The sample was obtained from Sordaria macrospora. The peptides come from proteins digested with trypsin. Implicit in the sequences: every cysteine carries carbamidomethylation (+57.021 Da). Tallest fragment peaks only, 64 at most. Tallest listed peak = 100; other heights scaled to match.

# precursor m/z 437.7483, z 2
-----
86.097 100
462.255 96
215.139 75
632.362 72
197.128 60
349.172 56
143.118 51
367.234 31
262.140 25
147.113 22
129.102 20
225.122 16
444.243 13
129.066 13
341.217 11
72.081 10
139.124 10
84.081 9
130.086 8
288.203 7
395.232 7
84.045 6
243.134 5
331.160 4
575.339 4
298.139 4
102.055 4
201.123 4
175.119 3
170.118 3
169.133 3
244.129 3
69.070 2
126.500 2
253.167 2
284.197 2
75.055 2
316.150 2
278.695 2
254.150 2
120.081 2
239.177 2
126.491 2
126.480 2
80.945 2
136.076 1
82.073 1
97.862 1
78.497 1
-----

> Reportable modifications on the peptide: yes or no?
None.

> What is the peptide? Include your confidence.
EIGILSDK
Probability: 0.99
Close rivals: nothing close

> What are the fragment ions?
m/z 84.045: immonium E-H2O
m/z 84.081: immonium K-NH3
m/z 86.097: immonium L/I
m/z 102.055: a1
m/z 129.102: y1-H2O
m/z 130.086: y1-NH3
m/z 147.113: y1
m/z 201.123: int(LS)
m/z 215.139: a2
m/z 225.122: b2-H2O
m/z 243.134: b2
m/z 244.129: y2-H2O
m/z 262.140: y2
m/z 284.197: int(IGI)
m/z 298.139: int(LSD-H2O)
m/z 316.150: int(LSD)
m/z 331.160: y3-H2O
m/z 349.172: y3
m/z 395.232: b4-H2O
m/z 444.243: y4-H2O
m/z 462.255: y4
m/z 575.339: y5
m/z 632.362: y6

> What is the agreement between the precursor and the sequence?
Error +1.5 ppm vs. calculated m/z 437.7477.

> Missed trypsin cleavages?
No missed sites.